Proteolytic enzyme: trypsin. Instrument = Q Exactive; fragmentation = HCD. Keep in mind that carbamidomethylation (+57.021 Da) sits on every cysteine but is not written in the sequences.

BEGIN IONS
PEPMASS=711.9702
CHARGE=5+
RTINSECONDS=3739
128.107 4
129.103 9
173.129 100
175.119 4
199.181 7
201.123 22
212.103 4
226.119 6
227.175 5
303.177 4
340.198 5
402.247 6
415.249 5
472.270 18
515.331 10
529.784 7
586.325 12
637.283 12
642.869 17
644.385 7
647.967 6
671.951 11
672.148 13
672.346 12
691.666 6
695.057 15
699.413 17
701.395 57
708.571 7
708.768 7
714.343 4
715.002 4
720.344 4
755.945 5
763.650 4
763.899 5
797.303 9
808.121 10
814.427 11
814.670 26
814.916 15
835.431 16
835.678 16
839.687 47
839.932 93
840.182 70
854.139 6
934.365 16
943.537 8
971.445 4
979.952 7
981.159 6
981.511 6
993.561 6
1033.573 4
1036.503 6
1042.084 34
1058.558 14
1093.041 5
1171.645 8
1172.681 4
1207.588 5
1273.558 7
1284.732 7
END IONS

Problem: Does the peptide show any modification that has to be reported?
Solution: No, there is none to report.

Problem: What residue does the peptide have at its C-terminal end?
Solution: It is arginine (R).

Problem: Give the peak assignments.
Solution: 173.13 = a2, 175.12 = y1, 199.18 = int LI-28, 201.12 = b2, 212.10 = int PN, 227.18 = int LI, 303.18 = y2, 340.20 = int PNK, 402.25 = y3, 415.25 = y7^2, 472.27 = y8^2, 515.33 = y4, 529.78 = y9^2, 586.33 = y10^2, 642.87 = y11^2, 671.95 = y29^5, 672.15 = y29^5+i, 672.35 = y29^5+2i, 695.06 = y18^3, 699.41 = y12^2, 701.40 = y6, 708.57 = precursor-17^5, 708.77 = precursor-17^5+i, 720.34 = b19^3, 755.95 = y13^2, 808.12 = y21^3, 943.54 = y8, 993.56 = y17^2, 1033.57 = y18-17^2, 1042.08 = y18^2, 1058.56 = y9, 1171.65 = y10, 1284.73 = y11

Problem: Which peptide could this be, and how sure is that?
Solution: SITGEQHEDHPNKPPYNTLILIDNKGEIVQR
Certainty: near certain
Next best: n/a